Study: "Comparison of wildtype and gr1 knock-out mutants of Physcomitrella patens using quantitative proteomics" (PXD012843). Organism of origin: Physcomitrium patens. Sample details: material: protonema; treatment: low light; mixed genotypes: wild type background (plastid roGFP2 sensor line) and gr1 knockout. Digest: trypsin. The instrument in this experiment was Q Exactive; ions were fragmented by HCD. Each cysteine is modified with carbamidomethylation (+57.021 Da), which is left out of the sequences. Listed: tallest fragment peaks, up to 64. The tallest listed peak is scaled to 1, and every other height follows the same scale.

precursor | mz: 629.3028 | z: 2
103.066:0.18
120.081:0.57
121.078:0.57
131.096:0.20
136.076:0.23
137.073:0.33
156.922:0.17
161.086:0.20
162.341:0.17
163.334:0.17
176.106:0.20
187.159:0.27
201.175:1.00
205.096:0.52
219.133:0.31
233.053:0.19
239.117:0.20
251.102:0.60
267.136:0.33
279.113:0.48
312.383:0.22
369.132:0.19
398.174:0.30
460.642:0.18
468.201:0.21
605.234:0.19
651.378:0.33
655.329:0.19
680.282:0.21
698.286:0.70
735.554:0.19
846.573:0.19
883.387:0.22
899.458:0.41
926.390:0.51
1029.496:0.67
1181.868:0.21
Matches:
#1 CHAVTEPMIIS (confident)
PTMs: only the fixed ones | Formula: C53H88N14O17S2 | Mass error: +1.4 ppm | Backbone bonds with an ion: 6 of 10 | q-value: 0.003 | Source protein: Lipoxygenase (LOC112292633, A9U1H4) | Position in protein: 587-597 | Species: Physcomitrium patens | Specificity: one end was not made by the enzyme
Fragment ions: 219.13 y2, 369.13 b3, 468.20 b4, 698.29 b6, 398.17 b7^2+, 926.39 b8, 680.28 b6-H2O